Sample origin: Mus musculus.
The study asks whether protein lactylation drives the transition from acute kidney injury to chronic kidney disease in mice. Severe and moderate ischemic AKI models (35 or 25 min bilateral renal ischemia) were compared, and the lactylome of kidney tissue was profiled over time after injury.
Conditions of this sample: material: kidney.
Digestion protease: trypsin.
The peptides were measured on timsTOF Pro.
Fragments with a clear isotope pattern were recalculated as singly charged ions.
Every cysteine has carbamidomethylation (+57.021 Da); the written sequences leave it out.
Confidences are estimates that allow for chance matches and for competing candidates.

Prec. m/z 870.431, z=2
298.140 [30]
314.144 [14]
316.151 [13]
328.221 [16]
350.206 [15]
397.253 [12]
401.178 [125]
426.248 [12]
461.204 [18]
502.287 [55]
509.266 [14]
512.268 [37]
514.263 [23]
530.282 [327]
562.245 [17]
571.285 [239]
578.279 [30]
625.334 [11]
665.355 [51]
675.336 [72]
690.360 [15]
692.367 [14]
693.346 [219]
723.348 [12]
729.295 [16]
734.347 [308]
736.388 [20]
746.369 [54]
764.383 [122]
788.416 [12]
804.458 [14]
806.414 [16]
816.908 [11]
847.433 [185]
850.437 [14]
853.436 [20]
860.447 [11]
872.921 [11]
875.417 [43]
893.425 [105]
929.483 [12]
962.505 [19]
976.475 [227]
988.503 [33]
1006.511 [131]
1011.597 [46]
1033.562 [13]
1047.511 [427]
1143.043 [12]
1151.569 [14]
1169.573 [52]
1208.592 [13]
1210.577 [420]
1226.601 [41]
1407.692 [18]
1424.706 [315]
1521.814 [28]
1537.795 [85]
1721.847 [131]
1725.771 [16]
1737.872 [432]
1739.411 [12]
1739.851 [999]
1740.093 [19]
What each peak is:
- b3-H2O+, 298.140
- y3+, 314.144
- b3+, 316.151
- int. IK[hydroxyisobutyryl], 328.221
- y4+, 401.178
- a4+, 502.287
- b4-H2O+, 512.268
- y5+, 514.263
- b4+, 530.282
- y6+, 571.285
- int. K[hydroxyisobutyryl]YAE, 578.279
- a5+, 665.355
- b5-H2O+, 675.336
- b5+, 693.346
- y7+, 734.347
- a6+, 736.388
- b6-H2O+, 746.369
- b6+, 764.383
- y8+, 847.433
- b7-H2O+, 875.417
- b7+, 893.425
- y9+, 976.475
- b8-H2O+, 988.503
- b8+, 1006.511
- y10+, 1047.511
- b9-H2O+, 1151.569
- b9+, 1169.573
- b10-H2O+, 1208.592
- y11+, 1210.577
- b10+, 1226.601
- y12-NH3+, 1407.692
- y12+, 1424.706
- y13+, 1537.795
- parent+, 1739.851
Matches:
  DSIK[hydroxyisobutyryl]YAEIYGISSAH	0.90
PTMs: hydroxyisobutyrylation on K4; Calculated mass: 1738.8414 Da; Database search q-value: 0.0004; Protein: Alpha-aminoadipic semialdehyde synthase, mitochondrial (Aass, Q99K67)